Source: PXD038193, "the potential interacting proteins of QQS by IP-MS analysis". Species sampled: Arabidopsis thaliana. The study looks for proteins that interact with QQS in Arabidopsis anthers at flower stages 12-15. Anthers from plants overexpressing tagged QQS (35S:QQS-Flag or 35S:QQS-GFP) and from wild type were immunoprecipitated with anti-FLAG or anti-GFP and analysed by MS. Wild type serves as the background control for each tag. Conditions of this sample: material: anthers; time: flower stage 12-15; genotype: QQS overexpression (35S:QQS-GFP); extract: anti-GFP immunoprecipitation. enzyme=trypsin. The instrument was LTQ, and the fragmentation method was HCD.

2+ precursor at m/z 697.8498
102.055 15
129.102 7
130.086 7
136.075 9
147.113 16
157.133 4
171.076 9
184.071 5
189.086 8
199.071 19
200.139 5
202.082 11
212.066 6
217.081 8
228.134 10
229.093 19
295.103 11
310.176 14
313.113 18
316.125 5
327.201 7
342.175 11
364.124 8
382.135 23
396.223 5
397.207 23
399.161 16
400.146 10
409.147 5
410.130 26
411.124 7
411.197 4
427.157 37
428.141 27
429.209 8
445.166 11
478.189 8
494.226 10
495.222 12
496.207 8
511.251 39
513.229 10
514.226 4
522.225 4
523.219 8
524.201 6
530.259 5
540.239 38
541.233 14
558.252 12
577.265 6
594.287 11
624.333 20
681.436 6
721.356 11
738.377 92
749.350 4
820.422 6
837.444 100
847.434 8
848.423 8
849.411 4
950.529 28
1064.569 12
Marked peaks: 837.444 = y7 | 738.377 = y6 | 511.251 = y4 | 540.239 = b5-H2O | 427.157 = b4-H2O | 950.529 = y8 | 428.141 = b4-NH3 | 397.207 = y3 | 624.333 = y5 | 199.071 = b2-H2O | 229.093 = int NN | 313.113 = b3-H2O | 147.113 = y1 | 102.055 = a1 | 310.176 = y2 | 1064.569 = y9 | 558.252 = b5 | 342.175 = int NNL | 202.082 = int SN | 445.166 = b4 | 721.356 = y6-NH3 | 228.134 = int NL | 494.226 = y4-NH3 | 136.075 = Y immonium | 189.086 = a2 | 429.209 = int SNNL | 217.081 = b2 | 129.102 = y1-H2O | 327.201 = int NLV | 130.086 = y1-NH3 | 820.422 = y7-NH3 | 200.139 = int NL-CO | 184.071 = int SN-H2O | 530.259 = a5 | 316.125 = int SNN
Matches:
1. ESNNLVNINSYK (0.99)
Calculated mass: 1393.6838 Da
Precursor error: +0.9 ppm
Intensity explained: 73%
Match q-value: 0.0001
Observed mass: 1393.685 Da
Order not shown by the fragments: E1-S2